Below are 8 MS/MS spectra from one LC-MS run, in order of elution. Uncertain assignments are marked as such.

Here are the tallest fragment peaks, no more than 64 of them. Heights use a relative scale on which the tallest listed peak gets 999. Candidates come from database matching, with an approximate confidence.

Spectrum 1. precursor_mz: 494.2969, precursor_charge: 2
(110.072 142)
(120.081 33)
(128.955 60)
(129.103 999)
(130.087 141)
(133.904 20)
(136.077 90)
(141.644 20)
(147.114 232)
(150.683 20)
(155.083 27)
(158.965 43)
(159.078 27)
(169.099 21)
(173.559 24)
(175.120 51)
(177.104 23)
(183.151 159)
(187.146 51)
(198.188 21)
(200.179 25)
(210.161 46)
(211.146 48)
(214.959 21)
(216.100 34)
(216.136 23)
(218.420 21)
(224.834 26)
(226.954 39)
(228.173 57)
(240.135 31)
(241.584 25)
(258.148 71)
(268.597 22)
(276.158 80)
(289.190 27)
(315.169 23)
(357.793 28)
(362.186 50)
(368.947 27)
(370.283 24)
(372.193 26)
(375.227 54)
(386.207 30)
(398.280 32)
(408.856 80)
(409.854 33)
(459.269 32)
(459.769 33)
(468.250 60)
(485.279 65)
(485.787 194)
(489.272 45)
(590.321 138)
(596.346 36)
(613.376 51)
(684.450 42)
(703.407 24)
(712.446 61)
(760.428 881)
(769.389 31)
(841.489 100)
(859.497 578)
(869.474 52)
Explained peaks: y1 147.114; y2 276.158; y6 703.407; y7 760.428; y8 859.497; b2 228.173; b7 712.446; b8 841.489; y1-H2O 129.103; y1-NH3 130.087; y2-H2O 258.148; b2-H2O 210.161; b2-NH3 211.146; a2 200.179; a7 684.450; prec-NH3++ 485.787
Rank 1: KVGDALKEK 0.95
Share of listed intensity explained: 64%
Bonds covered: 5 of 8
Protein match: Protein Wnt-5a (WNT5A, P41221)

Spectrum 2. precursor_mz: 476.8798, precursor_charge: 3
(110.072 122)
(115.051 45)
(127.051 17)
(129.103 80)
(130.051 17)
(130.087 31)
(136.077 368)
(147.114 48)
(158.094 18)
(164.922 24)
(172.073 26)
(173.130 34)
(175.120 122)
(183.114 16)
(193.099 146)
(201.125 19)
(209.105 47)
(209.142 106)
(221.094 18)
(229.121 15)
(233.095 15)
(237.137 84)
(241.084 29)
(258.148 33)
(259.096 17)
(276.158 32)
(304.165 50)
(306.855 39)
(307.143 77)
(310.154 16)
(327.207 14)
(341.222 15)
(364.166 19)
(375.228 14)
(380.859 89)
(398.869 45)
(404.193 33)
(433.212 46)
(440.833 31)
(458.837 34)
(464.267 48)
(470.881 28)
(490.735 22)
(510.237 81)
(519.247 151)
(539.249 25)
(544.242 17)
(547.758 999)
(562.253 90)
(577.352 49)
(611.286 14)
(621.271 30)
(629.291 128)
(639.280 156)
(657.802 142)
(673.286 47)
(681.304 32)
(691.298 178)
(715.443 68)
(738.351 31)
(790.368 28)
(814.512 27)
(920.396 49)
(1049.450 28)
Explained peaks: y1 175.120; y2 304.165; y3 433.212; y4 562.253; y5 691.298; y6 790.368; b2 209.105; b3 310.154; b5 510.237; b6 639.280; b7 738.351; y1-NH3 158.094; y4-H2O 544.242; y5-H2O 673.286; b6-H2O 621.271; a6 611.286; prec-H2O+++ 470.881; imm(H) 110.072
Rank 1: HATAEEVEEEER 0.99
Share of listed intensity explained: 25%
Bonds covered: 9 of 11
Protein match: Ribosome biogenesis protein BRX1 homolog (BRIX1, Q8TDN6)

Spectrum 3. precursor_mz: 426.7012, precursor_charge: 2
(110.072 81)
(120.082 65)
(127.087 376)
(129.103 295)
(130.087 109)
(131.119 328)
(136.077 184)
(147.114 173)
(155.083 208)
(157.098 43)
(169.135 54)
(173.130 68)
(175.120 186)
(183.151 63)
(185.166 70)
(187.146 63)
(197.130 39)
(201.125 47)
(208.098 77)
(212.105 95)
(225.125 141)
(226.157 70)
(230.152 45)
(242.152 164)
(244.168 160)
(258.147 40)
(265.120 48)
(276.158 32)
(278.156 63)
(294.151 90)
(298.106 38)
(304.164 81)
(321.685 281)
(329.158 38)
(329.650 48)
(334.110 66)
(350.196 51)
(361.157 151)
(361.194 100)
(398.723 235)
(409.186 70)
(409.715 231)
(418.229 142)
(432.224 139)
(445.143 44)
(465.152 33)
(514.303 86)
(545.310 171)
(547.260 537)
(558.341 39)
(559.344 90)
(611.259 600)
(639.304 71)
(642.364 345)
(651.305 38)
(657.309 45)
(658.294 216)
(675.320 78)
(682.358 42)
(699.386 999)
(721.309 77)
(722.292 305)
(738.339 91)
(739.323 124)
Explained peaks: y1 147.114; y2 278.156; y5 611.259; y6 739.323; b2 242.152; y1-H2O 129.103; y1-NH3 130.087; y3-CH4SO 361.194; y5-CH4SO 547.260; y6-CH4SO 675.320; y6-H2O 721.309; y6-NH3 722.292; y6-H2O++ 361.157; b2-NH3 225.125; internal GEM(ox) 334.110; internal GEM(ox)M 465.152
Rank 1: LQGEM(ox)MK 0.55 / LQGEMM(ox)K 0.40
These differ only in where the modification sits.
Protein match: Vesicle-associated membrane protein-associated protein A (VAPA, Q9P0L0)

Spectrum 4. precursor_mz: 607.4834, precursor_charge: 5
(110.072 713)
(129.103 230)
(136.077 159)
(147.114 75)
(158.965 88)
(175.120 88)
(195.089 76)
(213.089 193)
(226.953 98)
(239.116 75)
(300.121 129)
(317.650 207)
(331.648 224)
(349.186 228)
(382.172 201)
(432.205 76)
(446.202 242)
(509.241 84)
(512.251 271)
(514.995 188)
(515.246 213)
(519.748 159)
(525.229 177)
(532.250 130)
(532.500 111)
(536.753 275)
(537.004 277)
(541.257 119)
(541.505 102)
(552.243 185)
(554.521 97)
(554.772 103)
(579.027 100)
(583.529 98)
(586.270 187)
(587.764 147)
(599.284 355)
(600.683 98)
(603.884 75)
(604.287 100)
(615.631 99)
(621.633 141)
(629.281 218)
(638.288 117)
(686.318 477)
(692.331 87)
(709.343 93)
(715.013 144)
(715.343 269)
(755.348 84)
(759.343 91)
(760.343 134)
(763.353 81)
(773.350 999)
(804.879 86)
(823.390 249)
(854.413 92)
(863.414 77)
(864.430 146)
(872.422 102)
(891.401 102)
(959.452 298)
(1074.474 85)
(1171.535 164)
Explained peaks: y1 175.120; y3 349.186; y4 512.251; y5 599.284; y6 686.318; y7 773.350; y8 872.422; y9 959.452; y10 1074.474; y11 1171.535; y11++ 586.270; y15++ 823.390; y20+++ 715.013; b2 195.089; b5 525.229; b6++ 331.648; b7++ 382.172; b9 891.401; b9++ 446.202; b11++ 552.243; b12++ 587.764; b13++ 638.288; b15++ 763.353; b15+++ 509.241; b17++ 863.414; b18+++ 621.633; b20+++ 692.331; y8-H2O 854.413; b13-H2O++ 629.281; b16-H2O++ 804.879; prec-H2O^5 603.884; internal PD 213.089; internal HT 239.116; internal PDS 300.121; imm(H) 110.072; imm(Y) 136.077; y20+++ isotope 715.343
Rank 1: HGAVC(cam)HTGAPDATLHTVHPDSVSSSYSSR 0.99
Share of listed intensity explained: 68%
Bonds covered: 21 of 28
Protein match: Protein transport protein Sec16A (SEC16A, O15027)

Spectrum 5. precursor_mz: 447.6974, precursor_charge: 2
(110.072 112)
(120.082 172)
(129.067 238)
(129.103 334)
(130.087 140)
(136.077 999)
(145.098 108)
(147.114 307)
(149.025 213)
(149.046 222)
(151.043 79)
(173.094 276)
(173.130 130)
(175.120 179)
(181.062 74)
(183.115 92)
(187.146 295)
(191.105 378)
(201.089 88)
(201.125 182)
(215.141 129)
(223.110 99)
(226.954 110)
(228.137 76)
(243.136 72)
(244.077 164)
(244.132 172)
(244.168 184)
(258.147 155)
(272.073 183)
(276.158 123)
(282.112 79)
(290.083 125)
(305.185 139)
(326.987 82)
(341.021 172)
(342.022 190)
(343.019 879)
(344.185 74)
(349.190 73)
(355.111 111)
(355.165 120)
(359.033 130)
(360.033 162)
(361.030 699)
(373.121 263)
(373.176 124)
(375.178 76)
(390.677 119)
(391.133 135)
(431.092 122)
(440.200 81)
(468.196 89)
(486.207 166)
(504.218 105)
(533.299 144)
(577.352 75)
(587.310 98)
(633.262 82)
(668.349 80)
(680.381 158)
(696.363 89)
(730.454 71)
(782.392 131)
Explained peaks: y2 191.105; b2 290.083; b3 391.133; b4 504.218; b5 633.262; y2-H2O 173.094; y3-H2O 244.132; y4-H2O 373.176; y6-H2O 587.310; b2-H2O 272.073; b3-H2O 373.121; b4-H2O 486.207
Rank 1: EC(cam)TIEATA 0.99
Share of listed intensity explained: 19%
Bonds covered: 5 of 7
Protein match: CCHC-type zinc finger nucleic acid binding protein (CNBP, P62633)

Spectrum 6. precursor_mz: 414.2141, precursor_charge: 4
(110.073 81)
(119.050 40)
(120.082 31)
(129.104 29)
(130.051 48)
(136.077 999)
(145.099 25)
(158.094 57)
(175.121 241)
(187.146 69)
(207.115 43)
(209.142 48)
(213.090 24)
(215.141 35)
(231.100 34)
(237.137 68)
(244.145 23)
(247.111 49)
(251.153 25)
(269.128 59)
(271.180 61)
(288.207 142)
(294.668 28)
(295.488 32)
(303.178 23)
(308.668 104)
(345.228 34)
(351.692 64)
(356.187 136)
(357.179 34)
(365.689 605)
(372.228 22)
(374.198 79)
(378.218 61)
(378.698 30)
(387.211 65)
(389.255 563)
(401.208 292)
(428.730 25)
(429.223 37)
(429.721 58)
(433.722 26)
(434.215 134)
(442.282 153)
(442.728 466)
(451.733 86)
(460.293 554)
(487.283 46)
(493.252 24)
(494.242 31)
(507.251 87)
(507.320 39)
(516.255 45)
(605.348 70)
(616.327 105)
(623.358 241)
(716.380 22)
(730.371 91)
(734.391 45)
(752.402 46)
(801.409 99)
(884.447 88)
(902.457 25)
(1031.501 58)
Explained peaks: y1 175.121; y2 288.207; y3 389.255; y4 460.293; y5 623.358; y6 752.402; b2 237.137; b3 374.198; b4 487.283; b4++ 244.145; b5 616.327; b5++ 308.668; b6 730.371; b6++ 365.689; b7 801.409; b7++ 401.208; b8 902.457; b8++ 451.733; b9 1031.501; b9++ 516.255; y1-NH3 158.094; y2-NH3 271.180; y3-NH3 372.228; y4-H2O 442.282; y5-H2O 605.348; y5-H2O++ 303.178; y6-H2O 734.391; b3-H2O 356.187; b6-NH3++ 357.179; b8-H2O 884.447; b8-H2O++ 442.728; b9-H2O++ 507.251; a2 209.142; internal TL-CO 187.146; internal TE-H2O 213.090; internal TL 215.141; internal TE 231.100; internal HL 251.153; internal HLEN 494.242; imm(H) 110.073; imm(Y) 136.077
Rank 1: HVHLENATEYATLR 0.99
Share of listed intensity explained: 86%
Bonds covered: 12 of 13
Protein match: Uncharacterized protein C11orf52 (C11orf52, Q96A22)

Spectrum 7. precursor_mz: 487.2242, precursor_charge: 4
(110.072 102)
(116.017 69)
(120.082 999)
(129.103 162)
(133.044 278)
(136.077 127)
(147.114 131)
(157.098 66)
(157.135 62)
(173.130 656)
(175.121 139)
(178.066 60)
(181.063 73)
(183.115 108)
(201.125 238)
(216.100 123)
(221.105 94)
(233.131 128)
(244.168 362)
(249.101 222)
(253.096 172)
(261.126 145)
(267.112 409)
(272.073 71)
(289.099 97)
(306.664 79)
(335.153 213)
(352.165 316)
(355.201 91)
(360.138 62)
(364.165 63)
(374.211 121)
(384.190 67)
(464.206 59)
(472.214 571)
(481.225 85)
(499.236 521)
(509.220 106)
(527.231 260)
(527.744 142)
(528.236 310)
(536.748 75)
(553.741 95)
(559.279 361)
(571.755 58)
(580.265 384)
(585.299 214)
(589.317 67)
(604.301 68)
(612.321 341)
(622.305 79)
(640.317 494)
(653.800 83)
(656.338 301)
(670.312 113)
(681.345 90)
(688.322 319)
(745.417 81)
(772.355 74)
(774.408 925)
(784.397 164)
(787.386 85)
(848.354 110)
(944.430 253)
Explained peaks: y1 175.121; y2 335.153; y3 472.214; y4 585.299; y5 656.338; y6 784.397; y7 944.430; y8++ 536.748; y9++ 580.265; y10++ 653.800; b2 267.112; b3 364.165; b4 527.231; b5 640.317; b6 787.386; y6-NH3++ 384.190; y7-NH3++ 464.206; y8-NH3++ 528.236; y9-NH3++ 571.755; b2-H2O 249.101; b4-H2O 509.220; b5-H2O 622.305; a4 499.236; a5 612.321; internal SQ 216.100; internal PY-CO 233.131; internal PY 261.126; internal QC(cam) 289.099; internal C(cam)QA 360.138; internal PYL 374.211; imm(H) 110.072; imm(F) 120.082; imm(C(cam)) 133.044; imm(Y) 136.077
Rank 1: EHPYLFSQC(cam)QAIHC(cam)R 0.99
Share of listed intensity explained: 59%
Bonds covered: 13 of 14
Protein match: Leukotriene A-4 hydrolase (LTA4H, P09960)

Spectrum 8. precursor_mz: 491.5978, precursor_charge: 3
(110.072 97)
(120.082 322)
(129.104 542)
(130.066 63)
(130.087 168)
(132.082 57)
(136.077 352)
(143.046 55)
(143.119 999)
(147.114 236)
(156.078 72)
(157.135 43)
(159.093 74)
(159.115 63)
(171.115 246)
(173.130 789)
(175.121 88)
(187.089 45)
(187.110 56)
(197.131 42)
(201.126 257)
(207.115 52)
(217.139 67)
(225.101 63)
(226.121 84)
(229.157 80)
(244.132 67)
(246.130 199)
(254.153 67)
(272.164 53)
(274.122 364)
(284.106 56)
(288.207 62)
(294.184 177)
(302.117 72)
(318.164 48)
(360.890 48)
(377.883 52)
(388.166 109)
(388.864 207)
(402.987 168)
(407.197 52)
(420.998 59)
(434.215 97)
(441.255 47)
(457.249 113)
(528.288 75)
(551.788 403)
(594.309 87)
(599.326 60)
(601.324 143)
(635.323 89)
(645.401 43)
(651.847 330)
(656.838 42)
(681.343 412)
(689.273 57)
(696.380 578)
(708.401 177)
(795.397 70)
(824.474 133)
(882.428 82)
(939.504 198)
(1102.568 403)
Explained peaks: y1 147.114; y2 294.184; y3 441.255; y4 528.288; y5 599.326; y6 696.380; y7 824.474; y8 939.504; y9 1102.568; y9++ 551.788; y10++ 601.324; y11++ 651.847; b2 171.115; b3 272.164; y1-H2O 129.104; y1-NH3 130.087; b3-H2O 254.153; a2 143.119; internal VT-CO 173.130; internal VT 201.126; internal DK 244.132; internal YDK 407.197; imm(F) 120.082; imm(Y) 136.077
Rank 1: AVTVYDKPASFFK 0.99
Share of listed intensity explained: 64%
Bonds covered: 11 of 12

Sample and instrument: Species: Homo sapiens. Immunoprecipitation from HEK293T cells, digested peptides analyzed on Orbitrap Fusion Lumos with Easy nLC, C18 50 cm column, 90 min gradient, HCD fragmentation. The sample: strain: HEK293T; material: cells. Proteins were cut into peptides with trypsin. Measurements were performed with Orbitrap Fusion Lumos as the instrument.